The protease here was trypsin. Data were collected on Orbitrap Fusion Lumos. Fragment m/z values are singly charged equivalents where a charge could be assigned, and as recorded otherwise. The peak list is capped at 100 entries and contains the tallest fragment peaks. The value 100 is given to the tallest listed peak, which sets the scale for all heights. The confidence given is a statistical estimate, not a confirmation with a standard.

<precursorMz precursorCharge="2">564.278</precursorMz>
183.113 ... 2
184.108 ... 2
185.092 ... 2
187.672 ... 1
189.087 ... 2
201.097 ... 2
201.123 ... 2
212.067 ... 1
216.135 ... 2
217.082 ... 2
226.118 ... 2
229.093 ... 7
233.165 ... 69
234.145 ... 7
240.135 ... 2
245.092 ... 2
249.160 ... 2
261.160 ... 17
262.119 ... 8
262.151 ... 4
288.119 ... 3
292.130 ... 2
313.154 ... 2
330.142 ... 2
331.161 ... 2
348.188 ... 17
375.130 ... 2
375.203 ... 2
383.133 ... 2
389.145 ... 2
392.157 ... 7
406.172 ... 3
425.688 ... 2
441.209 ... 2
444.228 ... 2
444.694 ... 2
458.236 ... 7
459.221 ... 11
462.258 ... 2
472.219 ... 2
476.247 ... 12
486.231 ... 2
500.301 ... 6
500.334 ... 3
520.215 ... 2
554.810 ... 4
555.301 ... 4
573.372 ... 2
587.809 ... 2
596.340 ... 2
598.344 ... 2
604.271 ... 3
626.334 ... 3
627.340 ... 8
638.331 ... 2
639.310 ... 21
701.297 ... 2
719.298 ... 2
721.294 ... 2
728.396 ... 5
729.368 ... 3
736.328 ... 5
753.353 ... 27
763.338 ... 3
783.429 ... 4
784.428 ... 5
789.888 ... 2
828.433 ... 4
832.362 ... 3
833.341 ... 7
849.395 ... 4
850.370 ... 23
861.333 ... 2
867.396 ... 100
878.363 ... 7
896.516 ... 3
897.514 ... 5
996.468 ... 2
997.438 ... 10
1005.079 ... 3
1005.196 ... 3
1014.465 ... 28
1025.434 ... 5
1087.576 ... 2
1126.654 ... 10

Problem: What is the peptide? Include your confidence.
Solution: LFNNYQNSK
Confidence: very high

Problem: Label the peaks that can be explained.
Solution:
int NN-CO: 201.097
y2-H2O: 216.135
int NN: 229.093
a2: 233.165
y2: 234.145
b2: 261.160
int FN: 262.119
int YQ: 292.130
int QNS: 330.142
y3-NH3: 331.161
y3: 348.188
b3: 375.203
int NNY: 392.157
int NYQ: 406.172
y7-NH3++: 425.688
y4-H2O: 458.236
y4-NH3: 459.221
b4-NH3: 472.219
y4: 476.247
int NNYQ: 520.215
y5: 639.310
y6-NH3: 736.328
y6: 753.353
b6-NH3: 763.338
y7-NH3: 850.370
y7: 867.396
y8-NH3: 997.438
y8: 1014.465